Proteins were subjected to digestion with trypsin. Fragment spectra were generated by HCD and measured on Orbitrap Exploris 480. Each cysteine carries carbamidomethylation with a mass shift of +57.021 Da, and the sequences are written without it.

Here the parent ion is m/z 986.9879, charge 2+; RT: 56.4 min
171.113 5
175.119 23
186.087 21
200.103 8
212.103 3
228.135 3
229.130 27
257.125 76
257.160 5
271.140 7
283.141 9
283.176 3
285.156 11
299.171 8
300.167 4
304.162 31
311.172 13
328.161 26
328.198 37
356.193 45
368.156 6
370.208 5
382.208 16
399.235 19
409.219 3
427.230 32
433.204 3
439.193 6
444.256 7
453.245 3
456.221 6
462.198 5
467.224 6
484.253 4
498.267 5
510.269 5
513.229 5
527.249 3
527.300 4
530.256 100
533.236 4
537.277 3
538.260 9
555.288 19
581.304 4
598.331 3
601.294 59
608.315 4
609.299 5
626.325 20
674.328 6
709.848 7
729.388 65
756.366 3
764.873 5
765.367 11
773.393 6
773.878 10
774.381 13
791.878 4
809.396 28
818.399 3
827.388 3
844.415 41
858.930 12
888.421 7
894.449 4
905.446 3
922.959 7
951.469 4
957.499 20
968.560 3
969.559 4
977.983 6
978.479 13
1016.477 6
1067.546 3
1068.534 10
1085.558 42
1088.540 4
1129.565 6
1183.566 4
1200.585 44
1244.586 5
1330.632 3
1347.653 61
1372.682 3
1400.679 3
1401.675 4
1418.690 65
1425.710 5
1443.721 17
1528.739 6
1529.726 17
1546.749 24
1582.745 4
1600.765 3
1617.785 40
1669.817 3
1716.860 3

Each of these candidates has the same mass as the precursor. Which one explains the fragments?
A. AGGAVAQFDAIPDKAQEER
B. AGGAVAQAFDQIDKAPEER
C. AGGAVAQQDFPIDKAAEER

B - AGGAVAQAFDQIDKAPEER.

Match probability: 0.99
Assigned peaks: 175.119 = y1 +R; 304.162 = y2 +E; 433.204 = y3 +E; 530.256 = y4 +P; 601.294 = y5 +A; 729.388 = y6 +K; 844.415 = y7 +D; 957.499 = y8 +I; 1085.558 = y9 +Q; 1200.585 = y10 +D; 1347.653 = y11 +F; 674.328 = y11 2+; 1418.690 = y12 +A; 709.848 = y12 2+; 1546.749 = y13 +Q; 773.878 = y13 2+; 1617.785 = y14 +A; 809.396 = y14 2+; 1716.860 = y15 +V; 858.930 = y15 2+; 894.449 = y16 2+ +A; 922.959 = y17 2+ +G; 951.469 = y18 2+ +G; 186.087 = b3 +AGG; 257.125 = b4 +A; 356.193 = b5 +V; 427.230 = b6 +A; 555.288 = b7 +Q; 626.325 = b8 +A; 773.393 = b9 +F; 888.421 = b10 +D; 1016.477 = b11 +Q; 1129.565 = b12 +I; 1244.586 = b13 +D; 1372.682 = b14 +K; 1443.721 = b15 +A; 1669.817 = b17 +PE; 513.229 = y4-NH3; 827.388 = y7-NH3; 1067.546 = y9-H2O; 1068.534 = y9-NH3; 1183.566 = y10-NH3; 1330.632 = y11-NH3; 1400.679 = y12-H2O; 1401.675 = y12-NH3; 1528.739 = y13-H2O; 1529.726 = y13-NH3; 764.873 = y13-H2O 2+; 765.367 = y13-NH3 2+; 1600.765 = y14-NH3; 409.219 = b6-H2O; 537.277 = b7-H2O; 538.260 = b7-NH3; 608.315 = b8-H2O; 609.299 = b8-NH3; 756.366 = b9-NH3; 1425.710 = b15-H2O; 229.130 = a4; 328.198 = a5; 399.235 = a6; 598.331 = a8; 977.983 = precursor-H2O 2+; 978.479 = precursor-NH3 2+; 171.113 = internal-AV; 200.103 = internal-AQ; 228.135 = internal-GAV; 271.140 = internal-AQA; 285.156 = internal-GGAV; 299.171 = internal-VAQ; 370.208 = internal-AVAQ; 462.198 = internal-QAFD; 774.381 = y13 2+ iso1